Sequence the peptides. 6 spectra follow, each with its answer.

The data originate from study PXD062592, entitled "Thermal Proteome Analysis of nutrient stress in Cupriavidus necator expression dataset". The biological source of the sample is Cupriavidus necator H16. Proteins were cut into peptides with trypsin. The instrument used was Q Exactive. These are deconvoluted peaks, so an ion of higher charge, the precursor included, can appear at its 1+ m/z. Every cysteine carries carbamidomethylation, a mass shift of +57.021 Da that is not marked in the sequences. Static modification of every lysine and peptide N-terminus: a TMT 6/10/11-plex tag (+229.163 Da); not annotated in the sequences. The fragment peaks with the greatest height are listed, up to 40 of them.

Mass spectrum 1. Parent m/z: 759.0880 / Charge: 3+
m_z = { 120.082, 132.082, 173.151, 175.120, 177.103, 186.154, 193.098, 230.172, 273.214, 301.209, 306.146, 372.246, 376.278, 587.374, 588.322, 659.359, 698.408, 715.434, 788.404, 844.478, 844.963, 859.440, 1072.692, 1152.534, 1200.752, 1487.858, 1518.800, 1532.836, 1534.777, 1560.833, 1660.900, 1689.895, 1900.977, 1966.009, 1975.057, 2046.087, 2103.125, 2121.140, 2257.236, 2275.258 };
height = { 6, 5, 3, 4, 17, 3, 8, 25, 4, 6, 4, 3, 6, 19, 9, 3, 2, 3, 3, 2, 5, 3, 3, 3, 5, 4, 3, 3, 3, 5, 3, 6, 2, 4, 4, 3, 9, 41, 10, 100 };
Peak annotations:
ion	m/z
y1	376.278
y3	587.374
y4	715.434
y5	1072.692
y6	1200.752
y9	1487.858
y11++	844.478
y14	1975.057
b1	301.209
b2	372.246
b4	588.322
b5	659.359
b6	788.404
b7	859.440
b11	1560.833
y4-NH3	698.408
a1	273.214
a11	1532.836
parent	2275.258
cleaved tag	230.172
Proposed sequence: AATDAEASEQKQPNK
How sure: 0.99
Molecular formula: C88[13C]12H166N23[15N]3O33
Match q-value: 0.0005

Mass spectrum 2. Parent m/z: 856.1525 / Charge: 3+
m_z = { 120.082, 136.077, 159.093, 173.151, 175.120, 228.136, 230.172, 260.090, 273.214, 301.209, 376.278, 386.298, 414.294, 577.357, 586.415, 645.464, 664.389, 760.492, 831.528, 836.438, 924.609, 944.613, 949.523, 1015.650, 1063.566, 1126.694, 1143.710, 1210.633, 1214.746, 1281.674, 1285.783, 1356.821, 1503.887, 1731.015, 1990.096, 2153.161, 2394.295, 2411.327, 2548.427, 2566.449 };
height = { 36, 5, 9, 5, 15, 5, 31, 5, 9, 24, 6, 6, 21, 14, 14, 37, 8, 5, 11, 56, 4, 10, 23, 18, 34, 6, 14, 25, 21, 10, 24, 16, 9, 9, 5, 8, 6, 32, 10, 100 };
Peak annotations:
ion	m/z
y1	175.120
y3	645.464
y4	760.492
y5	831.528
y6	944.613
y7	1015.650
y8	1143.710
y9	1214.746
y10	1285.783
y11	1356.821
y12	1503.887
y14	1731.015
y17	1990.096
y18	2153.161
b1	301.209
b2	414.294
b3	577.357
b4	664.389
b6	836.438
b7	949.523
b8	1063.566
b9	1210.633
b10	1281.674
a1	273.214
a2	386.298
parent	2566.449
internal LN	228.136
internal SGD	260.090
immonium F	120.082
immonium Y	136.077
cleaved tag	230.172
Proposed sequence: AIYSGDLNFAAAQALADKLR
How sure: 0.99
Molecular formula: C110[13C]8H190N28[15N]2O33
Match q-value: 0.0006

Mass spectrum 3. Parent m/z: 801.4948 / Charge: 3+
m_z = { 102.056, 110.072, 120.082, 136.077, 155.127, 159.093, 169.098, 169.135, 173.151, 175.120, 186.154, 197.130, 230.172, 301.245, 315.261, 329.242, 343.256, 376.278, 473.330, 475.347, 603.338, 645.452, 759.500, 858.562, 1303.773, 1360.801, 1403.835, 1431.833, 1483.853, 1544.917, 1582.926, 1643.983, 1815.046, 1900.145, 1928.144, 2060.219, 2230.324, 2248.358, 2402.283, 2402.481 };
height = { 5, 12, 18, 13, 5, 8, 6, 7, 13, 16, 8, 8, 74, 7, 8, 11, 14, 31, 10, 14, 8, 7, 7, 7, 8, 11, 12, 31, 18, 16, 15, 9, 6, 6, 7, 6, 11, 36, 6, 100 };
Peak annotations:
ion	m/z
y1	376.278
y2	475.347
y4	645.452
y5	759.500
y6	858.562
y15	2060.219
b1	343.256
b3	603.338
b7	1303.773
b8	1360.801
b9	1431.833
b10	1544.917
b11	1643.983
b13	1815.046
b14	1928.144
a1	315.261
a9	1403.835
a14	1900.145
parent	2402.481
immonium E	102.056
cleaved tag	230.172
Proposed sequence: LMETLKEGAIVNGIVK
How sure: 0.99
Molecular formula: C100[13C]12H195N22[15N]3O29S
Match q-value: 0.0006

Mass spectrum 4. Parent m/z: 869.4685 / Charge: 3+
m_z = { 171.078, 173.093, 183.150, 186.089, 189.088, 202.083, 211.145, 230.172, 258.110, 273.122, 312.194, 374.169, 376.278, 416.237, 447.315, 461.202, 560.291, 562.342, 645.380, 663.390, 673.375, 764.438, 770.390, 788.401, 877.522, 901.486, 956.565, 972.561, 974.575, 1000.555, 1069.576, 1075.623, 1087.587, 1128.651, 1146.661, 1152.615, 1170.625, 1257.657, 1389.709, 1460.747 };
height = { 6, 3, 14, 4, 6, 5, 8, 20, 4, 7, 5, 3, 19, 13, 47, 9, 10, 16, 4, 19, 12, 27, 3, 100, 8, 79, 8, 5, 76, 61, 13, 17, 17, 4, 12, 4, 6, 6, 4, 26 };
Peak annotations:
ion	m/z
y1	376.278
y2	447.315
y3	562.342
y4	663.390
y5	764.438
y6	877.522
y7	974.575
y8	1075.623
y9	1146.661
b2	416.237
b4	560.291
b5	673.375
b6	788.401
b7	901.486
b8	1000.555
b9	1087.587
b12	1389.709
b13	1460.747
y4-H2O	645.380
y7-H2O	956.565
y9-H2O	1128.651
b6-H2O	770.390
b9-H2O	1069.576
b10-H2O	1170.625
b11-H2O	1257.657
a8	972.561
internal ST-H2O	171.078
internal AT	173.093
internal PL-CO	183.150
internal NA	186.089
internal ST	189.088
internal SN	202.083
internal PL	211.145
internal SNA	273.122
internal TPL	312.194
internal TSNA	374.169
cleaved tag	230.172
Proposed sequence: ADGSLDLVSTSNAATPLTTDAK
How sure: 0.99
Molecular formula: C105[13C]8H190N26[15N]2O41
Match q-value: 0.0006

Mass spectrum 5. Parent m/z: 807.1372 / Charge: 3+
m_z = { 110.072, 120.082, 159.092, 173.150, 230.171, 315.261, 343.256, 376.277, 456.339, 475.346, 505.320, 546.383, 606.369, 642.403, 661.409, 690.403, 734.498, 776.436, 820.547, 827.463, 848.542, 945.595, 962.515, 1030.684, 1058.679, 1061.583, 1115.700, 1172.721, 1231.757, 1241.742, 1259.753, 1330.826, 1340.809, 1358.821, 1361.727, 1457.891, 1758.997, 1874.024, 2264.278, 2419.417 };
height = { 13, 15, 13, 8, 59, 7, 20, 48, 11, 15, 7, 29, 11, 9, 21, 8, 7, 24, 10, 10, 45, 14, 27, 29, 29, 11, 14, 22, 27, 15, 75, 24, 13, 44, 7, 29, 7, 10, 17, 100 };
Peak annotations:
ion	m/z
y1	376.277
y2	475.346
y3	546.383
y4	661.409
y5	776.436
y6	962.515
y7	1061.583
y11	1361.727
b2	734.498
b3	848.542
b4	945.595
b5	1058.679
b6	1115.700
b7	1172.721
b8	1259.753
b9	1358.821
b10	1457.891
b12	1758.997
b13	1874.024
b8-H2O	1241.742
b9-H2O	1340.809
a3	820.547
a5	1030.684
a8	1231.757
a9	1330.826
immonium F	120.082
immonium W	159.092
cleaved tag	230.171
Proposed sequence: FKNPIGGSVVWDDAVK
How sure: 0.99
Molecular formula: C104[13C]12H182N23[15N]3O29
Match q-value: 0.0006

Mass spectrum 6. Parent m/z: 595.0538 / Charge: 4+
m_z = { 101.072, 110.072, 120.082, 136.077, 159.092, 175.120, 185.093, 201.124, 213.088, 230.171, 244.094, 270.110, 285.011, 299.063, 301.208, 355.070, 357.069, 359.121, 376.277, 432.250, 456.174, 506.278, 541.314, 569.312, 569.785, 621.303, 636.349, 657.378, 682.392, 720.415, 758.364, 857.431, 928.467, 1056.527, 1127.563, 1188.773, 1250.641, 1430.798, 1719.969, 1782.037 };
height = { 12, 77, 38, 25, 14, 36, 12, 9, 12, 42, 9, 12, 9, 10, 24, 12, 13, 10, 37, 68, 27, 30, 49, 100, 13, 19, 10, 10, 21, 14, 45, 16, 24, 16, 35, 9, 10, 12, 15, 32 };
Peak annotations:
ion	m/z
y1	175.120
y4	506.278
y5	621.303
y6	758.364
y7	857.431
y8	928.467
y9	1056.527
y10	1127.563
b1	301.208
b2	432.250
b3	569.312
b4	682.392
b10	1250.641
a3	541.314
internal PD-CO	185.093
internal TV	201.124
internal PD	213.088
internal DGA	244.094
internal PDG	270.110
internal DGAD	359.121
internal PDGAD	456.174
immonium Q	101.072
immonium H	110.072
cleaved tag	230.171
Proposed sequence: AMHLPDGADIAQAVHDMTVR
How sure: 0.99
Molecular formula: C98[13C]4H166N29[15N]O31S2
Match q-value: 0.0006